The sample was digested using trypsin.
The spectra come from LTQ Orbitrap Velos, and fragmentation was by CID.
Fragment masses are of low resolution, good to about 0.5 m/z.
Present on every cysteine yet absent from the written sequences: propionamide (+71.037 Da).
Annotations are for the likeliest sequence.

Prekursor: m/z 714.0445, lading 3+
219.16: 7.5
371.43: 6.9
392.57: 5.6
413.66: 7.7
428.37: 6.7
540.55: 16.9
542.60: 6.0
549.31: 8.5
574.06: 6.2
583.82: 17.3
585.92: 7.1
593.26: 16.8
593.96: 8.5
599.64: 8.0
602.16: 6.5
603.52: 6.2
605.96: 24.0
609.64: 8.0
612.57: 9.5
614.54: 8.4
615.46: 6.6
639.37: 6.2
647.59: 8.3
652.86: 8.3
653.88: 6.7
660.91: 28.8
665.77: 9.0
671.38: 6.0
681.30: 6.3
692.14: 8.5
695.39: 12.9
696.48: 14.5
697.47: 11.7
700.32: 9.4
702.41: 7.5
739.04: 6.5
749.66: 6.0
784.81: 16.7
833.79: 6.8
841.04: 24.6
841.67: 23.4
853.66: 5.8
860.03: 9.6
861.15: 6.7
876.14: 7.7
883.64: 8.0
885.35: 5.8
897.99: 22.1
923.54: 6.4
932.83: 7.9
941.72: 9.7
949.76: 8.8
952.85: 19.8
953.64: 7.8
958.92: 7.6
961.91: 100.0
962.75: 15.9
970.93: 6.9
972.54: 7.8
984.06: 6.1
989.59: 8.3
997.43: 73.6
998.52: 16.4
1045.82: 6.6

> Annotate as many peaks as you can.
  219.16 y2
  428.37 b7++
  549.31 b10++
  605.96 b11++
  784.81 b14++
  841.04 b15++
  961.91 b17++
  997.43 b18++

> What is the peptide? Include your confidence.
#1 KLEDQLQGGQLEEVILQAE (prob. 98%)

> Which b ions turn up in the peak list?
b7, b10, b11, b14, b15, b17 and b18.

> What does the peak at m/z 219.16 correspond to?
m/z 219.16 corresponds to y2, i.e. the last 2 residues (AE), charge 1+.